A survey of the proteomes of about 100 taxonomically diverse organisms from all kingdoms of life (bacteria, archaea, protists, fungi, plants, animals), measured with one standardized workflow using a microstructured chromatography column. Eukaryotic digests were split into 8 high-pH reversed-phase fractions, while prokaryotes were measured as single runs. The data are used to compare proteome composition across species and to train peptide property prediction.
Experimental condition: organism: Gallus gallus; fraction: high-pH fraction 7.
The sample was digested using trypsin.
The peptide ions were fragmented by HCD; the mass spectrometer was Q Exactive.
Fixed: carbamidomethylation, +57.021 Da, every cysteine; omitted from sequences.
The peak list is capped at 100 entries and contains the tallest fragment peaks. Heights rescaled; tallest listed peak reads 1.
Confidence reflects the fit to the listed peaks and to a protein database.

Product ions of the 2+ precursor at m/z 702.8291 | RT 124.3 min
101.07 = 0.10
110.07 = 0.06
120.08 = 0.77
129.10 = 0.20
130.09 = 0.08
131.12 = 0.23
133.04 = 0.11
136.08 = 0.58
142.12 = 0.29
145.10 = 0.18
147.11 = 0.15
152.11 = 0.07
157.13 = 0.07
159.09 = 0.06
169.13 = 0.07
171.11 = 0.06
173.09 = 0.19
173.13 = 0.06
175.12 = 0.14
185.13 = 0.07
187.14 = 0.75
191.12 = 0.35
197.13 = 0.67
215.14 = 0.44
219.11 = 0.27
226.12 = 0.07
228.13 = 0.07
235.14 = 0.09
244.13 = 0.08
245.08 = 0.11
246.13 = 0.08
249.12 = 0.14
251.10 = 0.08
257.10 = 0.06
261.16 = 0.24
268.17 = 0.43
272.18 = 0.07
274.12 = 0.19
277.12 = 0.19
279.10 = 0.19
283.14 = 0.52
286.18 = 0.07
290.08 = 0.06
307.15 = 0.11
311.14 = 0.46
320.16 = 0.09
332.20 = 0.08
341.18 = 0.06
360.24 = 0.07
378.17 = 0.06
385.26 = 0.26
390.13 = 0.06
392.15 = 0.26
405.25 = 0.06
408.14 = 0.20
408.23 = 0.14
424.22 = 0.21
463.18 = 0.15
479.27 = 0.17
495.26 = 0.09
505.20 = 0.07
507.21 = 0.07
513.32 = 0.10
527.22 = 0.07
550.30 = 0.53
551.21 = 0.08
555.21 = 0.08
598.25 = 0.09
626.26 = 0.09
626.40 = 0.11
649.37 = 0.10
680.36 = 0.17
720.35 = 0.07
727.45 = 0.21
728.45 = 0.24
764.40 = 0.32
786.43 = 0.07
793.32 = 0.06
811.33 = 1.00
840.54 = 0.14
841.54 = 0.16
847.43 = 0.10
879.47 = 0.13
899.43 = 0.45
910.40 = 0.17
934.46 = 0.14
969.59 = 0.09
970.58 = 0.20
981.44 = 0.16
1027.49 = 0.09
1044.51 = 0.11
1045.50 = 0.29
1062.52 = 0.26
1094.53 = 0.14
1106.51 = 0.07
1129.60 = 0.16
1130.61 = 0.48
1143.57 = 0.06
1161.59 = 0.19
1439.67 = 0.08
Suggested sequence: YFLAVPYDECK (confidence 99%)
Modifications: only the fixed ones; Chemical formula: C66H93N13O19S; Calculated mass: 1403.6431 Da; Intensity explained: 31%; Cleavages seen: 7 of 10; Precursor neutral mass: 1403.644 Da
Identified fragments: {"y6": 811.33, "imm(F)": 120.08, "imm(Y)": 136.08, "a2": 283.14, "b2": 311.14, "internal AVP": 268.17, "b3": 424.22, "y1-H2O": 129.10, "internal YDE": 408.14, "y7": 910.40, "y8": 981.44, "y1": 147.11, "y9": 1094.53, "imm(C(cam))": 133.04, "y2": 307.15, "b4": 495.26, "y4": 551.21, "internal FLA": 332.20, "y1-NH3": 130.09, "internal PYDE": 505.20, "y6-H2O": 793.32, "internal YDE-H2O": 390.13}
Looks chimeric with: LCCELTLQPLR [z=2] - y1 175.12, b2 274.12, y3 385.26, y4 513.32, y5 626.40, y6 727.45, y9 1129.60